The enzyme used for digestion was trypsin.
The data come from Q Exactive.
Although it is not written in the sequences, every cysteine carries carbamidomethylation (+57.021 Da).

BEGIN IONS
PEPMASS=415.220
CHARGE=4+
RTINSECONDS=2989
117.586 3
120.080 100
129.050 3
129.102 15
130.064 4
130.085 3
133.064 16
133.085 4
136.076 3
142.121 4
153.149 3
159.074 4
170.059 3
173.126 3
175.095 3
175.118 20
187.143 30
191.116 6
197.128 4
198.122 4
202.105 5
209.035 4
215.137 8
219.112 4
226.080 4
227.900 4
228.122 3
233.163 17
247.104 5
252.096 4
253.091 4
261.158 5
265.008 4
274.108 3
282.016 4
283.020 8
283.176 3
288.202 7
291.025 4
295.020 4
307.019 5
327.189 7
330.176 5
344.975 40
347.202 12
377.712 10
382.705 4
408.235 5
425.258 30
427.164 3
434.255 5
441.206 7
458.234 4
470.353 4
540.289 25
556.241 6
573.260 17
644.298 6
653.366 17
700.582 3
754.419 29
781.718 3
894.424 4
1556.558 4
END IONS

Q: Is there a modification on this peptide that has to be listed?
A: No modification to report.

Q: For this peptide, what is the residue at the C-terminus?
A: Arginine (R).

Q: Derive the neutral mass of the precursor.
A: 1656.851 Da, obtained as 4 × (m/z − 1.00728).

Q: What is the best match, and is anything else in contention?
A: KSNQDAFLTLDHLR - 99%

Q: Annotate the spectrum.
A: 120.080 imm F | 175.118 y_1 | 187.143 internal LT-CO | 191.116 internal AF-CO | 197.128 internal LT-H2O | 198.122 b_2-H2O | 215.137 internal LT | 219.112 internal AF | 233.163 internal FL-CO | 253.091 internal DH | 261.158 internal FL | 288.202 y_2 | 327.189 y_5++ | 330.176 b_3 | 377.712 y_6++ | 408.235 y_3-NH3 | 425.258 y_3 | 434.255 y_7++ | 441.206 b_4-NH3 | 458.234 b_4 | 540.289 y_4 | 573.260 b_5 | 644.298 b_6 | 653.366 y_5 | 754.419 y_6

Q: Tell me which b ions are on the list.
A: b3, b4, b5 and b6.

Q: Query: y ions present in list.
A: y1, y2, y3, y4, y5, y6 and y7.